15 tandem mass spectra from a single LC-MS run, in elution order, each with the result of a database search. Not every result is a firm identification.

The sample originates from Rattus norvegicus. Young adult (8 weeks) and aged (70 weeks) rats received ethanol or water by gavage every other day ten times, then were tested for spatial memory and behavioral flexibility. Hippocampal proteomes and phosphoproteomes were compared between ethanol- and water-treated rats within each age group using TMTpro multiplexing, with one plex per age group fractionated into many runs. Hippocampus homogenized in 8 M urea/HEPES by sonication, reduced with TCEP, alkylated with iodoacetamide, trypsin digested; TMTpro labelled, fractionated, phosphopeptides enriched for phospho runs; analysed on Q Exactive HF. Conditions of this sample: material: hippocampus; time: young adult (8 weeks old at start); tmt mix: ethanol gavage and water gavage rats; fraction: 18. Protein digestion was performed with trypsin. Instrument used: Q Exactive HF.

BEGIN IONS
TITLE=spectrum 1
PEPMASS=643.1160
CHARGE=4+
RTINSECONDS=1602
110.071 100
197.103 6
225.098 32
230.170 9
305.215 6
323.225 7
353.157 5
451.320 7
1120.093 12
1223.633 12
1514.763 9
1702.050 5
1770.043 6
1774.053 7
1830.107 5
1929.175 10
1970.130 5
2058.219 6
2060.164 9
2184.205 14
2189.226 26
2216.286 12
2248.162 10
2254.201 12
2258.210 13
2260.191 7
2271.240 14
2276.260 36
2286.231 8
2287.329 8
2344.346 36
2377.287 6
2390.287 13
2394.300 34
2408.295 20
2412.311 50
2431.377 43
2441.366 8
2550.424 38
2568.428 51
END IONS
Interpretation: HSGASAEVQK(tmtpro)EEEK(tmtpro)K(tmtpro)
Est. probability: 55%
Could also be: none of these - 45%
Fragment annotation:
  110.071 immonium H
  197.103 a2
  225.098 b2
  305.215 intact tag
  353.157 b4
  451.320 y1

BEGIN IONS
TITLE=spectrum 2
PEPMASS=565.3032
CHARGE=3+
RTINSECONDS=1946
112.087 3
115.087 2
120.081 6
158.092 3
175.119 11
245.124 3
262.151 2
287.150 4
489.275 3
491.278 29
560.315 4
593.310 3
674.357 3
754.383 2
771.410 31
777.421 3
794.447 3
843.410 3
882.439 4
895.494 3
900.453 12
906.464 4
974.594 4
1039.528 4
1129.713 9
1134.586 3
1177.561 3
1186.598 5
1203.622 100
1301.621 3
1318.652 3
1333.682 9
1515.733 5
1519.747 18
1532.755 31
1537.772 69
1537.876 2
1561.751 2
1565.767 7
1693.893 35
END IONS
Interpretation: (tmtpro)-ADFREPNAQVSR
Est. probability: 99%
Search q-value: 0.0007
Fragment annotation:
  112.087 immonium R-NH3
  120.081 immonium F
  158.092 y1-NH3
  175.119 y1
  245.124 y2-NH3
  262.151 y2
  489.275 y4
  491.278 b2
  560.315 y5
  593.310 y10-H2O^2
  674.357 y6
  754.383 y7-NH3
  771.410 y7
  777.421 b4-NH3
  794.447 b4
  882.439 y8-H2O
  900.453 y8
  906.464 b5-NH3
  1039.528 y9-NH3
  1134.586 b7
  1186.598 y10-NH3
  1203.622 y10
  1301.621 y11-NH3
  1318.652 y11
  1333.682 b9
  1693.893 p

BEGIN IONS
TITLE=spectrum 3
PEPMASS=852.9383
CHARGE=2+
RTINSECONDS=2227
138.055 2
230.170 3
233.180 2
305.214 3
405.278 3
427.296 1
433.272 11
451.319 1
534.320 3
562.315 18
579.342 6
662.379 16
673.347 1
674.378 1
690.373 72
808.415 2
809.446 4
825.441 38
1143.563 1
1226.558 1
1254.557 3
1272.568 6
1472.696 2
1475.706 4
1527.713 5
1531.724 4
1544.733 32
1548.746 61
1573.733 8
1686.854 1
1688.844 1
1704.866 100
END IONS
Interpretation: (tmtpro)-QEQYYSEK(tmtpro), carrying a sodium ion in place of a proton (+21.982 Da) at an undetermined site
Est. probability: 90%
Fragment annotation:
  305.214 intact tag
  405.278 a1
  433.272 b1
  451.319 y1
  534.320 a2
  562.315 b2
  662.379 a3
  673.347 b3-NH3
  690.373 b3
  1143.563 y6
  1226.558 a7
  1254.557 b7
  1704.866 p

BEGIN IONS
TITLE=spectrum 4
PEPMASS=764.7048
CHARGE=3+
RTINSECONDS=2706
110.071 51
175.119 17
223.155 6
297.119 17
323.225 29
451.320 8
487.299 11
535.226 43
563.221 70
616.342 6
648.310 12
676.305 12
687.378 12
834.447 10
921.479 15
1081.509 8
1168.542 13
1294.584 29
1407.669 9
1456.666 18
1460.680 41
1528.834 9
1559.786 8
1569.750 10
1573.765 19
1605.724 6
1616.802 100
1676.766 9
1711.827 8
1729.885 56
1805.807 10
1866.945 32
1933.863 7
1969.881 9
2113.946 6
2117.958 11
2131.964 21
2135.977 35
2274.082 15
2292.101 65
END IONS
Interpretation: (tmtpro)-Q(-nh3)GQEHIGSSC(cam)SFAEQALR
Est. probability: 35%
Could also be: (tmtpro)-QGQ(-nh3)EHIGSSC(cam)SFAEQALR - 35%; none of these - 30%
Same sequence; the site is what is uncertain.
Fragment annotation for the leading candidate:
  110.071 immonium H
  175.119 y1
  487.299 y4
  616.342 y5
  687.378 y6
  834.447 y7
  921.479 y8
  1081.509 y9
  1168.542 y10
  1294.584 y12-H2O
  1407.669 y13-H2O
  1605.724 b12
  1676.766 b13
  1805.807 b14
  1933.863 b15
  2292.101 p

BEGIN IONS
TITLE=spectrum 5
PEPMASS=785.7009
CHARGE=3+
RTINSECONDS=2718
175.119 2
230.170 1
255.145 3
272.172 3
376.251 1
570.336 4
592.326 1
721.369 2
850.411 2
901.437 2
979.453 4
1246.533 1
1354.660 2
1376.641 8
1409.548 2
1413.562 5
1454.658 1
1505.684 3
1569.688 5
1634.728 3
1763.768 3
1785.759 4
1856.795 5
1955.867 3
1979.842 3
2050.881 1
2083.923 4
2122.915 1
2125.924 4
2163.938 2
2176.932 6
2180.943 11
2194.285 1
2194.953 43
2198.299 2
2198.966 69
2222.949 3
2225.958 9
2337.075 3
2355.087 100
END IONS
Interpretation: (tmtpro)-ASEEEEIGGPEDSEAVQPR plus a sodium ion in place of a proton (+21.982 Da), site not determined
Est. probability: 90%
Fragment annotation:
  175.119 y1
  255.145 y2-NH3
  272.172 y2
  376.251 b1
  570.336 y5
  592.326 b3
  721.369 b4
  850.411 b5
  901.437 y8
  979.453 b6
  1246.533 y12-NH3
  1376.641 y13
  1454.658 b11
  1505.684 y14
  1569.688 b12
  1634.728 y15
  1763.768 y16
  1785.759 b14
  1856.795 b15
  1955.867 b16
  1979.842 y18
  2083.923 b17
  2163.938 b18-NH3
  2355.087 p

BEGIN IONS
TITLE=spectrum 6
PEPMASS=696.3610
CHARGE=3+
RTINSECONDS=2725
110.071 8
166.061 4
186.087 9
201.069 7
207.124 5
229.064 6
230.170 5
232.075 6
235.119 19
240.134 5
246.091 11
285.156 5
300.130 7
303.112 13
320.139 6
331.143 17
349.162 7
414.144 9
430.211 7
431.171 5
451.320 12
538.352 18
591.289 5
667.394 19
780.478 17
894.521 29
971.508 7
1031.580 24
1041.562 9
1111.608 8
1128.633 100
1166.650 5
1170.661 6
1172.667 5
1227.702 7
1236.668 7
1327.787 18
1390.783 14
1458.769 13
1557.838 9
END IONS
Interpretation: MNGQVVC(cam)AVPHNLESK(tmtpro)
Est. probability: 99%
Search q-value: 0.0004
Fragment annotation:
  110.071 immonium H
  186.087 internal GQ
  207.124 internal PH-CO
  229.064 b2-NH3
  232.075 internal C(cam)A
  235.119 internal PH
  246.091 b2
  285.156 internal GQV
  300.130 internal NGQ
  303.112 b3
  331.143 internal VC(cam)A
  349.162 internal PHN
  414.144 b4-NH3
  430.211 internal VVC(cam)A
  431.171 b4
  451.320 y1
  538.352 y2
  591.289 internal PHNLE
  667.394 y3
  780.478 y4
  894.521 y5
  1031.580 y6
  1111.608 y7-NH3
  1128.633 y7
  1227.702 y8
  1458.769 y10
  1557.838 y11

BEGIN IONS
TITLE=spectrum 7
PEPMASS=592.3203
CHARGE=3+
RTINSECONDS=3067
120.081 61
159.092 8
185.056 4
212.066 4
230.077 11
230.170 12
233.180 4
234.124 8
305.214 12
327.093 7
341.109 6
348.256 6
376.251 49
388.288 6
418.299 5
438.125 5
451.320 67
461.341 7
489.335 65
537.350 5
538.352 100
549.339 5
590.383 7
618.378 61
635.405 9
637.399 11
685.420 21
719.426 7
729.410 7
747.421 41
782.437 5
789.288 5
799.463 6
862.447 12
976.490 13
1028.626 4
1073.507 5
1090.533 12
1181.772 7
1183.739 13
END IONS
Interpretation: (tmtpro)-AIEEN(deam)NNFSK(tmtpro)
Est. probability: 85%
Could also be: (tmtpro)-AIEENN(deam)NFSK(tmtpro) - 10%
Same sequence; the site is what is uncertain.
Fragment annotation for the leading candidate:
  120.081 immonium F
  230.077 internal N(deam)N
  305.214 intact tag
  348.256 a1
  376.251 b1
  451.320 y1
  461.341 a2
  489.335 b2
  538.352 y2
  590.383 a3
  618.378 b3
  685.420 y3
  719.426 a4
  729.410 b4-H2O
  747.421 b4
  782.437 y4-NH3
  799.463 y4
  862.447 b5
  976.490 b6
  1073.507 b7-NH3
  1090.533 b7

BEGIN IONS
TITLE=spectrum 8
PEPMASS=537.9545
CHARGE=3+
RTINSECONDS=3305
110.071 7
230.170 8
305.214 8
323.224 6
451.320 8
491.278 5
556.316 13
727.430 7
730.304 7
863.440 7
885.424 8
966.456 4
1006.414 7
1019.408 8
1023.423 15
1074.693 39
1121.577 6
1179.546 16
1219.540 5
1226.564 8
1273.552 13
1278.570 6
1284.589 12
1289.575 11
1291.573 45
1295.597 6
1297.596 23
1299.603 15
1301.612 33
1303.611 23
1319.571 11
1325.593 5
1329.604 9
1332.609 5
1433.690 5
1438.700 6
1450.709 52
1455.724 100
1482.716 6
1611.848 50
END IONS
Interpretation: unidentified

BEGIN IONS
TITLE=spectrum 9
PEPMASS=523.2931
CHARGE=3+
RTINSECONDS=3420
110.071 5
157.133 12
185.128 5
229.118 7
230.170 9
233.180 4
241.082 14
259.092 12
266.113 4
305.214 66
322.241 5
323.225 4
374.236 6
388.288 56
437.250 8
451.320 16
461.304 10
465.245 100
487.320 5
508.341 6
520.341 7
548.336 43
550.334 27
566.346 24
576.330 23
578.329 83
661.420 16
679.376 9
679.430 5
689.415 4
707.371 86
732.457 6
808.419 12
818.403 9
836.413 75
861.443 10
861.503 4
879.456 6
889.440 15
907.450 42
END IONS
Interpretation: (tmtpro)-C(cam)IEEAID(-h2o)K(tmtpro)
Est. probability: 90%
Fragment annotation:
  157.133 internal AI-CO
  185.128 internal AI
  241.082 internal EE-H2O
  259.092 internal EE
  305.214 intact tag
  437.250 a1
  451.320 y1
  465.245 b1
  548.336 y2
  550.334 a2
  578.329 b2
  661.420 y3
  679.376 a3
  707.371 b3
  732.457 y4
  808.419 a4
  818.403 b4-H2O
  836.413 b4
  861.503 y5
  879.456 a5
  889.440 b5-H2O
  907.450 b5

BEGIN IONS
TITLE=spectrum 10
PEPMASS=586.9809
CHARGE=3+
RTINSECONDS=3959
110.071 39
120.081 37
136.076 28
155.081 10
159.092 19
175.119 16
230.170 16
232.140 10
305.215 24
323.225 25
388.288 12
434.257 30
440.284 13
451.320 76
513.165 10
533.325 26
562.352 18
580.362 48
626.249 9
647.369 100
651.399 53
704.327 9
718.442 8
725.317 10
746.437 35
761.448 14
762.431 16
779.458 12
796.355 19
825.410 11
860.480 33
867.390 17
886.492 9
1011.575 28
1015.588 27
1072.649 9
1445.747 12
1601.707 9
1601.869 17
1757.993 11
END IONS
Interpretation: YSDM(ox)IVAAIQAEK(tmtpro)
Est. probability: 99%
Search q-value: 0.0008
Fragment annotation:
  136.076 immonium Y
  305.215 intact tag
  451.320 y1
  513.165 b4
  562.352 y2-H2O
  580.362 y2
  626.249 b5
  651.399 y3
  725.317 b6
  761.448 y4-H2O
  762.431 y4-NH3
  779.458 y4
  796.355 b7
  867.390 b8

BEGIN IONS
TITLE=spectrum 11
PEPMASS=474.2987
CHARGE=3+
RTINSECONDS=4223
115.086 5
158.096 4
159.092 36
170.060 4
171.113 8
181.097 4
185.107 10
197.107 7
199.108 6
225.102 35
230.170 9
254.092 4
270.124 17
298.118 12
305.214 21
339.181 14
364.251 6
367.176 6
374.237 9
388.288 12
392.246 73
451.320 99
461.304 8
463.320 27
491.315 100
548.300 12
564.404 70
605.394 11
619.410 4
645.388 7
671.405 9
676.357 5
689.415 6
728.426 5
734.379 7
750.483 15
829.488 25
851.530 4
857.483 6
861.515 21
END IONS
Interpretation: (tmtpro)-SVPT(-h2o)WLK(tmtpro)
Est. probability: 75%
Could also be: none of these - 25%
Fragment annotation:
  159.092 immonium W
  181.097 internal PT(-h2o)
  270.124 internal T(-h2o)W
  305.214 intact tag
  364.251 a1
  367.176 internal PT(-h2o)W
  392.246 b1
  451.320 y1
  463.320 a2
  491.315 b2
  564.404 y2
  671.405 b4
  750.483 y3
  829.488 a5
  857.483 b5

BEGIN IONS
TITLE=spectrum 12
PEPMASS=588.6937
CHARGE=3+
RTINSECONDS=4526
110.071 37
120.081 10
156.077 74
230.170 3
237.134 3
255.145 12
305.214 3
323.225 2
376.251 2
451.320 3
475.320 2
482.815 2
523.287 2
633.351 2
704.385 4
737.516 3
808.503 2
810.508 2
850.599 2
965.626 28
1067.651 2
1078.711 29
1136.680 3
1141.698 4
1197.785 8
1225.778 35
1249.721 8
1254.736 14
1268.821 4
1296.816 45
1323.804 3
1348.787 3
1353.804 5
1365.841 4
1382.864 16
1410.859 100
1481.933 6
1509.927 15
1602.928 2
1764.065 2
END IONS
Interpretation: (tmtpro)-K(tmtpro)LDLFANVVH
Est. probability: 99%
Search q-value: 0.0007
Specificity: one end was not made by the enzyme
Fragment annotation:
  110.071 immonium H
  120.081 immonium F
  156.077 y1
  237.134 y2-H2O
  255.145 y2
  305.214 intact tag
  737.516 b1
  850.599 b2
  965.626 b3
  1078.711 b4
  1197.785 a5
  1225.778 b5
  1268.821 a6
  1296.816 b6
  1382.864 a7
  1410.859 b7
  1481.933 a8
  1509.927 b8
  1764.065 p

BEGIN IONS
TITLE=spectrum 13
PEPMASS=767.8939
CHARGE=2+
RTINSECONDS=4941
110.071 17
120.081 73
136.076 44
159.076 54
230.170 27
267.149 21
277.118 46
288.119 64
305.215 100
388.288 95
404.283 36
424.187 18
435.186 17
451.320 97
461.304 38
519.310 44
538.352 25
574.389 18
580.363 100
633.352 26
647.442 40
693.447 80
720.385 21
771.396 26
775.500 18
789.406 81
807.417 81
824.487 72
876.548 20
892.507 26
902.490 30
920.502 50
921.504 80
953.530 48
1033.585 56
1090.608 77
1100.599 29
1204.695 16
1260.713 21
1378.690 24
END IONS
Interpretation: SAEFFEMLEK(tmtpro)
Est. probability: 99%
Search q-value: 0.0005
Fragment annotation:
  120.081 immonium F
  159.076 b2
  288.119 b3
  305.215 intact tag
  424.187 internal EFF
  435.186 b4
  451.320 y1
  580.363 y2
  693.447 y3
  824.487 y4
  953.530 y5
  1100.599 y6

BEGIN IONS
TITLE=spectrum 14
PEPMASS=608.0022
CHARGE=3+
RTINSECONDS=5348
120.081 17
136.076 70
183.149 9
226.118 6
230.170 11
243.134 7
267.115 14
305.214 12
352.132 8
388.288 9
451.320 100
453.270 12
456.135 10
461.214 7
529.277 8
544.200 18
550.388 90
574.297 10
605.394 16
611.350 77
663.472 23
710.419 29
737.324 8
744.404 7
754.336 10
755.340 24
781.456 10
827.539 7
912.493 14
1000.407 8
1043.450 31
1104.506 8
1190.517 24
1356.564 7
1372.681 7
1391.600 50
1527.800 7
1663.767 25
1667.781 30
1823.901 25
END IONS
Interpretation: QDDGGAPILEYIVK(tmtpro)
Est. probability: 90%
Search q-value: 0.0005
Fragment annotation:
  136.076 immonium Y
  226.118 internal GAP
  305.214 intact tag
  451.320 y1
  453.270 internal PILE
  456.135 b5-NH3
  544.200 b6
  550.388 y2
  663.472 y3
  754.336 b8

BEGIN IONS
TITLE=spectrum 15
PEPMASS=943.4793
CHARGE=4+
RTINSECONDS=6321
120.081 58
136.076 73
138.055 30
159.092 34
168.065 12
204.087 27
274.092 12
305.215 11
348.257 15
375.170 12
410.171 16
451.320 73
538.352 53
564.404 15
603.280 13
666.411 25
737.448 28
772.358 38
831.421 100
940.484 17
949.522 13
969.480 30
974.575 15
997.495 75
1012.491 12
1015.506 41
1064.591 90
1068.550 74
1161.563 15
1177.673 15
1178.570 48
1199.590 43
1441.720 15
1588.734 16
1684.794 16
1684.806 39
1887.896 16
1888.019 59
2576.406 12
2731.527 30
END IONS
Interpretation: SAIRDDNPVVMLENELMYGVAFELPTEAQSK(tmtpro)
Est. probability: 60%
Could also be: none of these - 40%
Fragment annotation:
  120.081 immonium F
  136.076 immonium Y
  305.215 intact tag
  451.320 y1
  538.352 y2
  666.411 y3
  737.448 y4
  772.358 b7
  949.522 y6-H2O
  1064.591 y7
  1177.673 y8